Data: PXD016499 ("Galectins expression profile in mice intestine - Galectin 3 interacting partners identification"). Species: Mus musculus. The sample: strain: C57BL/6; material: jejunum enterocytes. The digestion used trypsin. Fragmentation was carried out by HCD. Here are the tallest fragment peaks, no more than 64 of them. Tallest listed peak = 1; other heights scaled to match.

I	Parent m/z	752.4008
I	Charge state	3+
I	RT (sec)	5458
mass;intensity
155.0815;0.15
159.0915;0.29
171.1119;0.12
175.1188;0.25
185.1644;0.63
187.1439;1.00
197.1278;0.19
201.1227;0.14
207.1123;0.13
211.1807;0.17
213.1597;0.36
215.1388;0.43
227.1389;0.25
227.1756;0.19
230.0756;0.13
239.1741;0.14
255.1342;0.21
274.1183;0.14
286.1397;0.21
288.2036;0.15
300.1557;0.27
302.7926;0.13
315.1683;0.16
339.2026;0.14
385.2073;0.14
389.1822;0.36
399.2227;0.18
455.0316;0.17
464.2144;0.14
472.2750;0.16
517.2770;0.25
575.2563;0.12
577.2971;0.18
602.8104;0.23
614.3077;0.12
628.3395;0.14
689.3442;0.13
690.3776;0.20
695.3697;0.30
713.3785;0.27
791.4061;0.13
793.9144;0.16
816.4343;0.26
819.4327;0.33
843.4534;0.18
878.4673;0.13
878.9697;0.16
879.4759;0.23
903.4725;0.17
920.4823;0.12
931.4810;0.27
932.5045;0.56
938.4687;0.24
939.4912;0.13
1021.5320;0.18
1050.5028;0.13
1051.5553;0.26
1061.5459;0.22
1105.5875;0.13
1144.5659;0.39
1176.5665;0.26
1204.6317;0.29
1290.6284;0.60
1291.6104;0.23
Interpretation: ELQDKVPQLPGFSWIKPC[+57.0215]L 90%
Modifications: carbamidomethylation on C18
Formula: C105H163N25O28S
Theoretical neutral mass: 2254.1820 Da
Explained intensity: 23%
From protein: Arginase-2, mitochondrial (Arg2, O08691)
Residues whose order the peaks leave open: E1-K5, P7-L9, P10-F12, W14-I15, P17-L19
Marked peaks: 159.0915 is W immonium, 215.1388 is a2, 274.1183 is y2-H2O, 339.2026 is internal PQL, 389.1822 is y3, 517.2770 is y4, 575.2563 is internal PGFSW, 602.8104 is y10^2+, 614.3077 is b5, 695.3697 is b6-H2O, 713.3785 is b6, 816.4343 is y6, 903.4725 is y7, 920.4823 is b8-H2O, 1051.5553 is b9